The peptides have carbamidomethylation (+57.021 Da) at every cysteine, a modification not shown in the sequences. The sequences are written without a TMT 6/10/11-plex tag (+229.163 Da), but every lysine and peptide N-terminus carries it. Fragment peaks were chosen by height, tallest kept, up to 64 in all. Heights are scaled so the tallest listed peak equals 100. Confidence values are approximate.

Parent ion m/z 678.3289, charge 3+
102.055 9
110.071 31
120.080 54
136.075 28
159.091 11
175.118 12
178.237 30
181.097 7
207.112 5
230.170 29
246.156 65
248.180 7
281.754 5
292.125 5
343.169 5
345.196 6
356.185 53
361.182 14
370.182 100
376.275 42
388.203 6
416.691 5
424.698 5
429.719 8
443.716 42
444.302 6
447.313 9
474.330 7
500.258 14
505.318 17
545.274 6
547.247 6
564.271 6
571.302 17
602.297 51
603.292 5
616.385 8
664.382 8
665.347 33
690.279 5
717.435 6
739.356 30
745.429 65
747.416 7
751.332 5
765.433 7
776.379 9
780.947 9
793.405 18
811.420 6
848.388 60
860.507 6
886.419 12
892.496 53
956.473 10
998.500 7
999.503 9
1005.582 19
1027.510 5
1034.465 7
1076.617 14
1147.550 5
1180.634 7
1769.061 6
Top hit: DEAGHFLWPGFGEN[Deamidated]AR
Probability correct: 0.99
Elemental formula: C90[13C]4H130N23[15N]O27; Calculated mass: 2031.9642 Da; Mass error: +0.3 ppm; Explained intensity: 51%; Observed mass: 2031.965 Da
Matched peaks:
- y_1 +R, 175.118
- y_2 +A, 246.156
- y_3 +N[Deamidated], 361.182
- y_3^2, 181.097
- y_5 +GE, 547.247
- y_7 +GF, 751.332
- y_8 +P, 848.388
- y_8^2, 424.698
- y_9 +W, 1034.465
- y_10 +L, 1147.550
- b_1 +D, 345.196
- b_3 +EA, 545.274
- b_4 +G, 602.297
- b_5 +H, 739.356
- b_5^2, 370.182
- b_6 +F, 886.419
- b_6^2, 443.716
- b_7 +L, 999.503
- b_7^2, 500.258
- y_3-H2O, 343.169
- immonium E, 102.055
- immonium H, 110.071
- immonium F, 120.080
- immonium W, 159.091
- intact tag, 230.170

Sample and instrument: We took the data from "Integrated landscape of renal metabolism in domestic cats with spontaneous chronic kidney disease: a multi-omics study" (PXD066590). The sample is from Felis catus. Experimental condition: material: kidney cortex. The peptides come from proteins digested with trypsin. Measured on Orbitrap Fusion Lumos.